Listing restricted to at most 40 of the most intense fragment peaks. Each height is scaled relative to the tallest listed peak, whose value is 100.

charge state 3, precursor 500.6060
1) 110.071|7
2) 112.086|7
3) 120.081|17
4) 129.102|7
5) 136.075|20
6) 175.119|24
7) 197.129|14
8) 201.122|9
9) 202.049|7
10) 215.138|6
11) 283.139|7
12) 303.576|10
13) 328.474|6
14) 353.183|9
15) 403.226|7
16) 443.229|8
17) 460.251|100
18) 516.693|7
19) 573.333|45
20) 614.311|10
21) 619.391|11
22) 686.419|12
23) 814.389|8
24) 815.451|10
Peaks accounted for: 175.119 is y1, 403.226 is y3, 460.251 is y4, 573.333 is y5, 686.419 is y6, 815.451 is y7, 614.311 is b6, 814.389 is b8, 443.229 is y4-NH3, 353.183 is b3-H2O, 215.138 is a2, 112.086 is R-NH3 immonium
Putative peptide: ELQATAAELLGVER, 99%
Formula: C64H110N18O23 | Error: -2.0 ppm | Explained intensity: 67% | Bonds covered: 7 of 13 | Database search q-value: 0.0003 | From protein: Threonine aldolase 1 (THA1, F1MVX8) | Location: 106-119 | Taxon: Bos taurus | Precursor neutral mass: 1498.796 Da

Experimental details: Derived from Bos taurus. Cleavage enzyme: trypsin. Measured on Q Exactive HF.